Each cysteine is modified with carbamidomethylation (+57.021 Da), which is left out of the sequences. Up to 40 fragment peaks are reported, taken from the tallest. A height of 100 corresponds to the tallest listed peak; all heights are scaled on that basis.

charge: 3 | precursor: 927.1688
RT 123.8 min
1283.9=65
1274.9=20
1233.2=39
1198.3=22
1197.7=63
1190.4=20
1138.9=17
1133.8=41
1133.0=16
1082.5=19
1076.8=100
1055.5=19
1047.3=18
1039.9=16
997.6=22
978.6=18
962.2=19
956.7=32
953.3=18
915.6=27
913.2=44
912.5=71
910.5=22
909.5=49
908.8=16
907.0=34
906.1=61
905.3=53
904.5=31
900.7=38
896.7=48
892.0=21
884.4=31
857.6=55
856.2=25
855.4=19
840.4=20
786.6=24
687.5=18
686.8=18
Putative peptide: NVTAGANPVGVRKGMEQAVNVAIENLK, confident
Formula: C118H203N37O38S; Calculated monoisotopic mass: 2778.4810 Da; Error: +1.3 ppm; Explained intensity: 38%; Cleavages seen: 10 of 26; Precursor neutral mass: 2778.485 Da; Order not fixed by the main ion series: N1-V2, G5-A6, P8-V9, G10-Q17, A18-N20, I23-K27
Fragment matches: 687.5 is y6, 786.6 is y7, 855.4 is b17++, 900.7 is y8 or y16++, 978.6 is y18++, 997.6 is b20++, 1047.3 is b21++, 1076.8 is y20++, 1082.5 is b22++, 1133.8 is y21++, 1197.7 is y23++, 1233.2 is y24++, 1274.9 is y25-H2O++, 1283.9 is y25++

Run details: Sample: Bacillus subtilis subsp. subtilis str. 168. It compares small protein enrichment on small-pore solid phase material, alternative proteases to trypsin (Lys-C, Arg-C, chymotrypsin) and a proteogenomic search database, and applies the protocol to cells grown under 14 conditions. Sample details: strain: 168 trp+; material: cells; extract: Lys-C digest; method: LTQ Orbitrap Elite, CID. The protein sample was treated with trypsin for digestion. Acquired with CID fragmentation. Fragment m/z values are accurate only to about 0.5.